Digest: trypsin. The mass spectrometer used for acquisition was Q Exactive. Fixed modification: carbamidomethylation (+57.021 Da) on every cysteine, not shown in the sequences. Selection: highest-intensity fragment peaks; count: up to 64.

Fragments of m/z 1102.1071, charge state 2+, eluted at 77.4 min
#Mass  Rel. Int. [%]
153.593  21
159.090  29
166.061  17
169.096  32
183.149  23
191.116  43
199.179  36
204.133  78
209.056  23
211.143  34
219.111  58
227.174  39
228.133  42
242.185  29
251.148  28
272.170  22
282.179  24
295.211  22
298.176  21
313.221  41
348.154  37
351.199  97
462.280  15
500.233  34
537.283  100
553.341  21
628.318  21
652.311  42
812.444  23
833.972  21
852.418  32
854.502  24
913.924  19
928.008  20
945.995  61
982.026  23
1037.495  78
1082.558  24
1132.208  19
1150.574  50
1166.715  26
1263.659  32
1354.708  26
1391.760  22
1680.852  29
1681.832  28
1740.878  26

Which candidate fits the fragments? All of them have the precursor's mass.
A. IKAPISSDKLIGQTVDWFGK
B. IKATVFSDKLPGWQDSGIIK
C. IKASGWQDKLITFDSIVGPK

A = IKAPISSDKLIGQTVDWFGK.

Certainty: confident
Interpreted peaks:
159.09,Imm-W
169.10,int AP
183.15,int PI-28
199.18,int LI-28
204.13,y2
211.14,int PI
227.17,int LI
242.19,b2
282.18,int API
295.21,b3-18
298.18,int PIS
313.22,b3
351.20,y3
500.23,int PISSD
537.28,y4
652.31,y5
812.44,b8
833.97,b16(2+)
852.42,y7
946.00,y17(2+)
1037.50,y9
1150.57,y10
1166.72,b11
1263.66,y11
1391.76,y12
1680.85,y15